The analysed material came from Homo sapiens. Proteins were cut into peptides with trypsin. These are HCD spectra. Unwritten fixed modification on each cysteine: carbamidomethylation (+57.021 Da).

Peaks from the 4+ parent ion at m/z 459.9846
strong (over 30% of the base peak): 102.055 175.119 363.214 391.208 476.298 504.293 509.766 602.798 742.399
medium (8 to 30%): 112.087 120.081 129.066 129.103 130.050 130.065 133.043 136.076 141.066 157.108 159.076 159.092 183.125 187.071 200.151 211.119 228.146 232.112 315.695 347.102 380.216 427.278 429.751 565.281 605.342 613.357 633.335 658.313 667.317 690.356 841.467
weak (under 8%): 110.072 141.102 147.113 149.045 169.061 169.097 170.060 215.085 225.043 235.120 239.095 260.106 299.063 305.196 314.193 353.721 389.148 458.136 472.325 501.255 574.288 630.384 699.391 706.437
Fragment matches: 102.055 (imm(E)); 112.087 (imm(R-NH3)); 133.043 (imm(C(cam))); 136.076 (imm(Y)); 157.108 (y1-H2O); 159.076 (int. EG-CO); 159.092 (imm(W)); 169.061 (int. EG-H2O); 175.119 (y1); 187.071 (int. EG); 200.151 (a2); 211.119 (b2-NH3); 228.146 (b2); 232.112 (int. CV-CO); 260.106 (int. CV); 314.193 (y2-NH3); 315.695 (y4(2+)); 347.102 (int. GEC); 363.214 (a3); 380.216 (y5(2+)); 389.148 (int. ECV); 391.208 (b3); 427.278 (y3-NH3); 429.751 (y6(2+)); 476.298 (a4); 501.255 (y7-NH3(2+)); 504.293 (b4); 509.766 (y7(2+)); 565.281 (y8-H2O(2+)); 574.288 (y8(2+)); 602.798 (y9(2+)); 605.342 (a5); 613.357 (y4-NH3); 630.384 (y4); 633.335 (b5); 658.313 (y10-H2O(2+)); 667.317 (y10(2+)); 690.356 (b6); 742.399 (y5-NH3); 841.467 (y6-NH3)
Ranking:
- RAYLEGECVEWLRR | 99%
Modifications: only the fixed ones; Elemental formula: C80H125N25O23S; Precursor error: -0.4 ppm; Intensity explained: 83%; Bond coverage: 10 of 13; Protein match: HLA class I histocompatibility antigen, B alpha chain (HLA-B, P01889); Organism: Homo sapiens; Precursor neutral mass: 1835.909 Da; Order taken from the database: R1-A2, W11-R13